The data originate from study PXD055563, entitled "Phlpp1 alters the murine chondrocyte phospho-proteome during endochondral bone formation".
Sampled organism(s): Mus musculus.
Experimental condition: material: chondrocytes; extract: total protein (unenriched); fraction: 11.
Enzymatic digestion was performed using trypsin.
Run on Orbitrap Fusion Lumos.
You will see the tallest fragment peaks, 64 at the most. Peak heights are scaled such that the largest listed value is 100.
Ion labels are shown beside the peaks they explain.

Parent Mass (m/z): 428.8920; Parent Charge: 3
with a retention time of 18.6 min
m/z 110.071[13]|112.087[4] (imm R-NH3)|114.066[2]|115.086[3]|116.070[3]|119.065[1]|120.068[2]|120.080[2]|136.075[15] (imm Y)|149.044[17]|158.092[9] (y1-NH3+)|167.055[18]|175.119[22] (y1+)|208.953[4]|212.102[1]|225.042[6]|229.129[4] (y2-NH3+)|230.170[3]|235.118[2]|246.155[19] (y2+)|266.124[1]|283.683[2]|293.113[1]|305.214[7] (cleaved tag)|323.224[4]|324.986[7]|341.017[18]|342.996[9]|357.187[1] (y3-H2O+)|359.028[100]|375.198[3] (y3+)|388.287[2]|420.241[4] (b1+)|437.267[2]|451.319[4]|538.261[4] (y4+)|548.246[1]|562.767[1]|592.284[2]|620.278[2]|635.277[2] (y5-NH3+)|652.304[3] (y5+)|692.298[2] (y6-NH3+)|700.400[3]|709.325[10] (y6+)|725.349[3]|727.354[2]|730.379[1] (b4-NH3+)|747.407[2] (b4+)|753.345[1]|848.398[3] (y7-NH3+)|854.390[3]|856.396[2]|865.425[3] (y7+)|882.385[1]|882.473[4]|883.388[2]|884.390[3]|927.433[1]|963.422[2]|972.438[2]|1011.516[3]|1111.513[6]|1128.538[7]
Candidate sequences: {"[+304.2071]-DRGNYEAR": 0.99}
PTMs: a TMTpro tag on the N-terminus
Theoretical neutral mass: 1283.6543 Da
Precursor error: -0.1 ppm
Protein: Rho guanine nucleotide exchange factor 1 (Arhgef1, Q61210)
Location: 180-187
Organism: Mus musculus
Neutral mass: 1283.654 Da
Stretches of unproven order: none